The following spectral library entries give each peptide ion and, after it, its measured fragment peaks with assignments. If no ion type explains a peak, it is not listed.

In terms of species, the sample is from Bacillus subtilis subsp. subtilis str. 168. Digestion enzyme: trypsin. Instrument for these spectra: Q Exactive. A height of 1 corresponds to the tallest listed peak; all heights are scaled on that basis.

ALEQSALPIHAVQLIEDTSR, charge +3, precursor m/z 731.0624
157.134 ... 1.000 a2
185.130 ... 0.657 b2
739.907 ... 0.589 y13++
1268.662 ... 0.530 y11
175.119 ... 0.244 y1
110.072 ... 0.196 immonium H
1131.616 ... 0.194 b11
930.996 ... 0.179 y17-NH3++
363.201 ... 0.172 y3
875.481 ... 0.168 y16++
607.266 ... 0.164 y5
314.172 ... 0.157 b3
796.459 ... 0.147 y14++
1478.783 ... 0.136 y13
243.136 ... 0.106 LE internal
348.204 ... 0.097 PIH internal
P(correct): 99%

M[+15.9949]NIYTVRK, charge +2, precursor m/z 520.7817
666.396 ... 1.000 y5
262.086 ... 0.649 b2
503.335 ... 0.364 y4
129.103 ... 0.321 y1-H2O
198.087 ... 0.299 b2-CH4SO
136.076 ... 0.281 immonium Y
375.171 ... 0.239 b3
147.113 ... 0.162 y1
245.059 ... 0.135 b2-NH3
130.086 ... 0.131 y1-NH3
893.522 ... 0.110 y7
311.172 ... 0.085 b3-CH4SO
P(correct): 99%

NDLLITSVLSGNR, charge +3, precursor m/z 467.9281
433.216 ... 1.000 y4
546.300 ... 0.683 y5
343.161 ... 0.473 b3
346.183 ... 0.268 y3
456.246 ... 0.222 b4
230.077 ... 0.198 b2
175.119 ... 0.148 y1
199.180 ... 0.091 LL-CO internal
732.398 ... 0.079 y7
201.124 ... 0.076 LS internal
227.176 ... 0.070 LL internal
202.082 ... 0.062 a2
569.328 ... 0.057 b5
315.167 ... 0.056 a3
833.444 ... 0.053 y8
158.093 ... 0.052 y1-NH3
645.364 ... 0.048 y6
272.136 ... 0.047 y2-NH3
416.187 ... 0.047 y4-NH3
528.290 ... 0.034 y5-H2O
439.218 ... 0.033 b4-NH3
229.119 ... 0.030 DL internal
112.088 ... 0.027 immonium R-NH3
215.139 ... 0.025 IT internal
173.128 ... 0.021 LS-CO internal
P(correct): 99%

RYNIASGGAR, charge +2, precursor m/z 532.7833
1064.557 ... 1.000 prec
175.119 ... 0.210 y1
158.092 ... 0.151 y1-NH3
112.087 ... 0.080 immonium R-NH3
908.448 ... 0.080 y9
157.109 ... 0.078 y1-H2O
524.269 ... 0.056 prec-NH3++
819.409 ... 0.053 b8
518.274 ... 0.043 y6
618.333 ... 0.030 b5
P(correct): 99%

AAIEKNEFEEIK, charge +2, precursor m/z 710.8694
129.102 ... 1.000 y1-H2O
147.113 ... 0.441 y1
130.086 ... 0.285 y1-NH3
260.197 ... 0.213 y2
256.165 ... 0.184 b3
115.087 ... 0.153 a2
143.082 ... 0.131 b2
1036.525 ... 0.124 y8
518.288 ... 0.116 y4
908.441 ... 0.116 y7
102.055 ... 0.109 immonium E
1165.562 ... 0.088 y9
P(correct): 99%